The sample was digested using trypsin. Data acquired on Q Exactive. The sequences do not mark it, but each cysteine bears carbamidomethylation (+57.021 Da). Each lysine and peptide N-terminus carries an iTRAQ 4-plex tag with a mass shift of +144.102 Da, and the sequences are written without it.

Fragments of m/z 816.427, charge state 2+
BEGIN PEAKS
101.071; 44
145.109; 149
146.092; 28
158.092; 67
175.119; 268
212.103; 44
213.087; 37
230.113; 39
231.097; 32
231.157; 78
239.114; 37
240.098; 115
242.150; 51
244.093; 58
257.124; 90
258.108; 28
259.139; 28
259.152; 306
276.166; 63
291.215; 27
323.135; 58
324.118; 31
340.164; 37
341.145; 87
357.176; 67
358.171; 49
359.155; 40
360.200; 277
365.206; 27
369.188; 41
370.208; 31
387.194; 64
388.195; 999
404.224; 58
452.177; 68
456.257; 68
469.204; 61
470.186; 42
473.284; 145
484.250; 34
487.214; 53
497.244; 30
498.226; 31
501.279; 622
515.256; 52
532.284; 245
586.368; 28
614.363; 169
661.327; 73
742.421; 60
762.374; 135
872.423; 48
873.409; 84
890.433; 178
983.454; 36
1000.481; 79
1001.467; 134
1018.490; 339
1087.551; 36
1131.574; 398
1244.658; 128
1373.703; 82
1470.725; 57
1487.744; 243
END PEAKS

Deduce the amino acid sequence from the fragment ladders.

From precursor m/z 816.427 and charge 2+, the neutral mass comes to 1630.839 Da.

Beginning at water plus a proton (19.018), read the y ions from the C-terminus:
y1 175.119: +156.101 = R
y2 276.166: +101.047 = T
y3 404.224: +128.058 = Q
y4 532.284: +128.060 = Q
y5 661.327: +129.043 = E
y6 762.374: +101.047 = T
y7 890.433: +128.059 = Q
y8 1018.490: +128.057 = Q
y9 1131.574: +113.084 = L/I
y10 1244.658: +113.084 = L/I
y11 1373.703: +129.045 = E
Delta (MH+ - last y): 258.14 = N with the terminal +144.10

Stepping through the b ions from the N-terminus, beginning from a proton (1.007):
b1 259.152: +258.145 = N with the terminal +144.10
b2 388.195: +129.043 = E
b3 501.279: +113.084 = L/I
b4 614.363: +113.084 = L/I
b5 742.421: +128.058 = Q

The peptide matched here is NEIIQQTEQQTR; its mass is calculated as 1630.840 Da. The ladders do not distinguish L from I.

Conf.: 99%
Marked peaks:
immonium Q	101.071
tag ion	145.109
y1-NH3	158.092
y1	175.119
internal QT-H2O	212.103
internal TE-H2O	213.087
internal QT	230.113
internal TE	231.097
a1	231.157
internal EQ-H2O	240.098
internal IQ	242.150
internal QQ	257.124
internal EQ	258.108
y2-NH3	259.139
b1	259.152
y2	276.166
internal QQT-H2O	340.164
internal QTE-H2O	341.145
internal QQT	358.171
internal QTE	359.155
a2	360.200
internal IQQ	370.208
b2	388.195
y3	404.224
a3	473.284
b3-NH3	484.250
internal QQTE	487.214
b3	501.279
y4-NH3	515.256
y4	532.284
a4	586.368
b4	614.363
y5	661.327
b5	742.421
y6	762.374
y7-H2O	872.423
y7-NH3	873.409
y7	890.433
y8-H2O	1000.481
y8-NH3	1001.467
y8	1018.490
y9	1131.574
y10	1244.658
y11	1373.703